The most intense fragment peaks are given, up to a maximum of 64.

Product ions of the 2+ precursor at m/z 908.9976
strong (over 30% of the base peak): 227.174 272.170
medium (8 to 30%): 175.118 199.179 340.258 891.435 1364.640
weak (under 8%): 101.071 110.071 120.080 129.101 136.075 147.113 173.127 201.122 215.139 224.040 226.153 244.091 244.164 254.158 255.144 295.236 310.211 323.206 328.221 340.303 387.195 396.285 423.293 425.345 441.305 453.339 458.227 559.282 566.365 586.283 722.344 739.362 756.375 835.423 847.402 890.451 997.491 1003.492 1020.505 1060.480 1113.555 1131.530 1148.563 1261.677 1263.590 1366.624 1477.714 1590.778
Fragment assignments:
y1 +R 175.118
y2 +P 272.170
y3 +D 387.195
y4 +A 458.227
y5 +T 559.282
y6 +Y 722.344
y7 +L 835.423
y9 +QG 1020.505
y10 +Q 1148.563
y11 +D 1263.590
y12 +T 1364.640
y13 +L 1477.714
y13 2+ 739.362
b2 +LL 227.174
b3 +L 340.258
b4 +L 453.339
y2-H2O 254.158
y2-NH3 255.144
y10-NH3 1131.530
a2 199.179
a4 425.345
int(LT) 215.139
int(DQ) 244.091
int(LLT-H2O) 310.211
int(LLT) 328.221
int(LLLT) 441.305
imm Q 101.071
imm Y 136.075
Assignment: LLLLTDQQGLYTADPR
Conf.: very high, 99%
Other candidates: none
Modifications: none | Explained intensity: 76% | Bonds covered: 13 of 15 | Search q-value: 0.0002 | Precursor neutral mass: 1815.981 Da

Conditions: The digest was prepared with trypsin. Data acquired on Q Exactive HF.